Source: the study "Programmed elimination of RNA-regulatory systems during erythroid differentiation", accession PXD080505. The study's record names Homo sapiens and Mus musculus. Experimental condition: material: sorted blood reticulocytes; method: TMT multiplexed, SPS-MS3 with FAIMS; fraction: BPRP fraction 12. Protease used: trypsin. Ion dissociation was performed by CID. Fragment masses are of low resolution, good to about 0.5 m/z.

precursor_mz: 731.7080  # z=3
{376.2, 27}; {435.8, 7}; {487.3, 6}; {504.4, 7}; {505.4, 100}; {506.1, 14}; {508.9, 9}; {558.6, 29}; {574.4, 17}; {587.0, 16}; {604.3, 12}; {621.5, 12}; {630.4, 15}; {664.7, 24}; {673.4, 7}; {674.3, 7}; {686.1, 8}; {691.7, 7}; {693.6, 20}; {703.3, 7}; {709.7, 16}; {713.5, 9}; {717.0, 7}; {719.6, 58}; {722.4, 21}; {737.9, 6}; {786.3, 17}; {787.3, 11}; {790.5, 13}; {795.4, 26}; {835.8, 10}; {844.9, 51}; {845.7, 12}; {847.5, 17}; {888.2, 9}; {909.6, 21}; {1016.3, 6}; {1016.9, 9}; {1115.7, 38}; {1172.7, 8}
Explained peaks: [(376.2, "y1"), (487.3, "y2-H2O"), (505.4, "y2"), (558.6, "b8++"), (587.0, "b9++"), (604.3, "y3"), (621.5, "b10-H2O++"), (630.4, "b10++"), (693.6, "b12-H2O++"), (719.6, "y4"), (737.9, "b13++"), (790.5, "y5"), (795.4, "b14++"), (844.9, "b15++"), (847.5, "y6"), (909.6, "b16++"), (1115.7, "b8"), (1172.7, "b9")]
Rank 1: [TMT6plex]-GSYSYTQVGSSGADVEK[TMT6plex]
Certainty: 0.99
Modifications: a TMT 6/10/11-plex tag on the N-terminus and a TMT 6/10/11-plex tag on K17
Chemical formula: C89[13C]8H151N21[15N]2O34
Precursor error: +0.9 ppm
Intensity explained: 66%
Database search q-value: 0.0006